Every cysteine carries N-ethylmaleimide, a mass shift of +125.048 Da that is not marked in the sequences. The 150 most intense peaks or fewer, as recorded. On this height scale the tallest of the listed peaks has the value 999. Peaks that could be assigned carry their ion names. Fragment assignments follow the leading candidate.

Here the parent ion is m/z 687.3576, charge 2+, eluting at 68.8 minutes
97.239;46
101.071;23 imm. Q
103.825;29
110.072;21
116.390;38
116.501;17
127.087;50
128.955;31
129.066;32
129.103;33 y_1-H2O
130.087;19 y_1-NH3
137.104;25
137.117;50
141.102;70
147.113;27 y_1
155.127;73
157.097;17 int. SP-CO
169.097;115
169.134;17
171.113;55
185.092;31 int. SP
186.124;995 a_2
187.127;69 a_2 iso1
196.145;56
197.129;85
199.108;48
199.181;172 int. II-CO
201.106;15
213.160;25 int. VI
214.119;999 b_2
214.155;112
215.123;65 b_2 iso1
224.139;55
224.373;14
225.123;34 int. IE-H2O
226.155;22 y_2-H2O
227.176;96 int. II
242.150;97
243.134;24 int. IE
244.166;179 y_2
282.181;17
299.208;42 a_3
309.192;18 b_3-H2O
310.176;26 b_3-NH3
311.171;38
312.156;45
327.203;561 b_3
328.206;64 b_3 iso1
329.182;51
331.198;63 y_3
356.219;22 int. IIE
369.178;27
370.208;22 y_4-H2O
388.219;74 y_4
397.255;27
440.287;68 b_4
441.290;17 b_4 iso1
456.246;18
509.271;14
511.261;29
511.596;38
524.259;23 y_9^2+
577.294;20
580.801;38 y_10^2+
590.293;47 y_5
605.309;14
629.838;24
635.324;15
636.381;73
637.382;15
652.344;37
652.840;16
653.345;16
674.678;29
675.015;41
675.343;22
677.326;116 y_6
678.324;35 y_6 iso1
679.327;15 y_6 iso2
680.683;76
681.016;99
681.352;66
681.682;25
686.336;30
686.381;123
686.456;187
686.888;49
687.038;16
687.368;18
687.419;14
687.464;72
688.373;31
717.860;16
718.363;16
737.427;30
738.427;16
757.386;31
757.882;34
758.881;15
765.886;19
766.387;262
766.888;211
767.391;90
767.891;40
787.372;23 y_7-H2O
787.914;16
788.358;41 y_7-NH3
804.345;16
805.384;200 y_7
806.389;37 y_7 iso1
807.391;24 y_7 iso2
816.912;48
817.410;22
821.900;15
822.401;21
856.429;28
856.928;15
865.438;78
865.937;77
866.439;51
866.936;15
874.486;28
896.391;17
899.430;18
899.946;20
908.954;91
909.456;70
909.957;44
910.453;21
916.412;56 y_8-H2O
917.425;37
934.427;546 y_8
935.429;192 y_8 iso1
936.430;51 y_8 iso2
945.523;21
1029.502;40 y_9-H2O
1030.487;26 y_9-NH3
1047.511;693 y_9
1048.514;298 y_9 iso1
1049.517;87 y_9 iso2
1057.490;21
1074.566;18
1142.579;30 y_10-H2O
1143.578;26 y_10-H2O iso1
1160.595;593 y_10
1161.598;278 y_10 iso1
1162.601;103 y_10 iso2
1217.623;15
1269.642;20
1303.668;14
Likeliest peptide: NVIIEQSW[+15.9949]GSPK, 90%
Theoretical neutral mass: 1372.6987 Da
Share of listed intensity explained: 64%
Neutral mass: 1372.701 Da

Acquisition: The sample comes from Drosophila melanogaster. Sample details: strain: S2R+; material: cells; silac mix: Hakai knockdown (heavy) vs lacZ control knockdown (light), forward. Digestion enzyme: trypsin. Spectra were acquired by HCD fragmentation; the instrument was Q Exactive Plus.